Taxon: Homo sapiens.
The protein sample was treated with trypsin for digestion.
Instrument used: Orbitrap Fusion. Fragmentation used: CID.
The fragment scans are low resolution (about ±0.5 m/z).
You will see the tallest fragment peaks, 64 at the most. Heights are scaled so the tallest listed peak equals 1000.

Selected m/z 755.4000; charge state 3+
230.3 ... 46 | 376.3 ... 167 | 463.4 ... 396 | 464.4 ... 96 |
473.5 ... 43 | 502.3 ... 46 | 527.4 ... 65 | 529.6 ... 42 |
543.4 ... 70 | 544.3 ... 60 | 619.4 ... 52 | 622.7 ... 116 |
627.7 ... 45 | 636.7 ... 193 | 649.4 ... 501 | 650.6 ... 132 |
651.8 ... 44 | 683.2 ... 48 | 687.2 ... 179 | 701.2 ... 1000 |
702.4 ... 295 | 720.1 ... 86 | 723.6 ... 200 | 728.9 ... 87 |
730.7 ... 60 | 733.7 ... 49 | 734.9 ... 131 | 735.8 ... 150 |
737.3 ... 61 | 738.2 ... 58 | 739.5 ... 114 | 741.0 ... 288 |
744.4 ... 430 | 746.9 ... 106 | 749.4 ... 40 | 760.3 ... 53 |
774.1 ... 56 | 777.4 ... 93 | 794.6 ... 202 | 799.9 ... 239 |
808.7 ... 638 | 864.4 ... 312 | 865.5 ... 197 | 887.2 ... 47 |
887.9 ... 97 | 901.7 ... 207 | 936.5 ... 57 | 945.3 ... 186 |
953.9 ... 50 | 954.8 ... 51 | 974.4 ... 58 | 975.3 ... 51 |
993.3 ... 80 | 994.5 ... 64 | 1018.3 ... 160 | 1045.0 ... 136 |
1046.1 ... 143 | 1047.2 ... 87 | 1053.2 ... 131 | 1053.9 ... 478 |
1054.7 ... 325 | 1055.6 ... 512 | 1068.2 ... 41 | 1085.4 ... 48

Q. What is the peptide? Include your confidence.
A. (tmt)-SARPQTGGTWESQWSK(tmt)
ID confidence: secure, 99%
Could also be: none close

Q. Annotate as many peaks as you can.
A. 376.3 (y(1)); 463.4 (y(2)); 649.4 (y(3)); 777.4 (y(4)); 864.4 (y(5)); 543.4 (b(9)^2+); 636.7 (b(10)^2+); 701.2 (b(11)^2+); 744.4 (b(12)^2+); 808.7 (b(13)^2+); 901.7 (b(14)^2+); 945.3 (b(15)^2+); 739.5 (y(11)-H2O^2+); 527.4 (b(3)-NH3); 650.6 (y(3) 13C); 865.5 (y(5) 13C)

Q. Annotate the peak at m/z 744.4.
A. The ion b(12)^2+ gives the peak at m/z 744.4; it corresponds to the first 12 residues (SARPQTGGTWES), charge 2+.